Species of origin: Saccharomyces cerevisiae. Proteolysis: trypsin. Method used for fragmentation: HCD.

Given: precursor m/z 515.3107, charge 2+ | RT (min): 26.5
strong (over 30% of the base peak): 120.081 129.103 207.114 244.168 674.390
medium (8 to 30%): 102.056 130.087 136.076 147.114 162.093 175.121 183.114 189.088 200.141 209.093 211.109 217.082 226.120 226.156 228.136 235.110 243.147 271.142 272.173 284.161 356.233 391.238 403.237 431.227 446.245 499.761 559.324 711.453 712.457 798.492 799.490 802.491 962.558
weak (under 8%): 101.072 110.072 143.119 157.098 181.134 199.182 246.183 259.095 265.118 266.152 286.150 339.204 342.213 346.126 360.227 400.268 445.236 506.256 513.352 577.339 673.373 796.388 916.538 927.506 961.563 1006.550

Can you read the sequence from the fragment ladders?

Precursor m/z = 515.3107, charge = 2+, neutral mass = 1028.607 Da.

The y-ion series, read from the C-terminus, with a start of 19.018 (water plus a proton):
y1 147.114: +128.096 = K
y2 244.168: +97.054 = P
y3 391.238: +147.070 = F
y5 577.339: +186.101 = a gap that could be S + V
y6 674.390: +97.051 = P
y7 802.491: +128.101 = K
y8 916.538: +114.047 = N
From the last y ion up to MH+: 113.08 = L/I

b series (read from the N-terminus; start 1.007, a proton):
b2 228.136: +227.129 = a gap that could be A + R, or L/I + N, or Q + V
b3 356.233: +128.097 = K

The steps fix LNKP<gap 186.101>FPK, where a mass stands for residues that they leave open. L is written for L/I.

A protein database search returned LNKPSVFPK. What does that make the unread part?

- SV: calculated 186.100, observed 186.101
The whole peptide comes to 1028.602 Da, against 1028.607 measured.

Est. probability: 99%
What each peak is:
mz,ion
120.081,imm F
129.103,y1-H2O
130.087,y1-NH3
147.114,y1
200.141,a2
211.109,b2-NH3
226.156,y2-H2O
228.136,b2
244.168,y2
266.152,int PSV-H2O
284.161,int PSV
339.204,b3-NH3
356.233,b3
391.238,y3
559.324,y5-H2O
577.339,y5
674.390,y6
802.491,y7
916.538,y8